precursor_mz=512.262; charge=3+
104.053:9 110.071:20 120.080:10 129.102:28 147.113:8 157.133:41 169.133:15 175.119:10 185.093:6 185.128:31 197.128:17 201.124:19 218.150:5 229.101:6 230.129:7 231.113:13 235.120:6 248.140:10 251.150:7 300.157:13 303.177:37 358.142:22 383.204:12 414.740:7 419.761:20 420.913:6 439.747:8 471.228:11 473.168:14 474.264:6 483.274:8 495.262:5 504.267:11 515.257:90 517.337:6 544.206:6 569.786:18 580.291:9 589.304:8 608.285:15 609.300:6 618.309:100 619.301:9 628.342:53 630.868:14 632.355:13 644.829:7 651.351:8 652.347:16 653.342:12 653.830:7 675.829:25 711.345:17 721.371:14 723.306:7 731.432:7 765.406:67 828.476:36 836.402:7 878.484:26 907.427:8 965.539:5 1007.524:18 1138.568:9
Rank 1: IADPMELHLPDAGR (prob. 0.99)
Modifications: none; Chemical formula: C66H107N19O21S; Theoretical neutral mass: 1533.7610 Da; Bonds covered: 11 of 13; From protein: DUF58 domain-containing protein (Amuc_1780, B2UMP2); Location: 210-223; Taxon: Akkermansia muciniphila; Residues the ladder does not order: P10-D11, A12-G13
Peak assignments:
- imm M, 104.053
- imm H, 110.071
- a2, 157.133
- y1, 175.119
- b2, 185.128
- PM internal, 229.101
- LH internal, 251.150
- b3, 300.157
- y3, 303.177
- PME internal, 358.142
- y7^2, 383.204
- y8^2, 439.747
- PMEL internal, 471.228
- DPME internal, 473.168
- y9-H2O^2, 495.262
- y9^2, 504.267
- y5, 515.257
- y10^2, 569.786
- PMELH internal, 608.285
- y11^2, 618.309
- y6, 628.342
- y12^2, 675.829
- y13^2, 711.345
- PMELHL internal, 721.371
- y7, 765.406
- y8, 878.484
- b8, 907.427
- y9, 1007.524
- y10, 1138.568

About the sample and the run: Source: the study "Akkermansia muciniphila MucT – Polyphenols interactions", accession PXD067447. Taxon: Akkermansia muciniphila ATCC BAA-835. Sample details: strain: MucT (ATCC BAA-835); material: cells; medium: basal medium; treatment: vehicle control; time: 12 h. The peptides come from proteins digested with trypsin. MS instrument: Orbitrap Exploris 480 | fragmentation: HCD.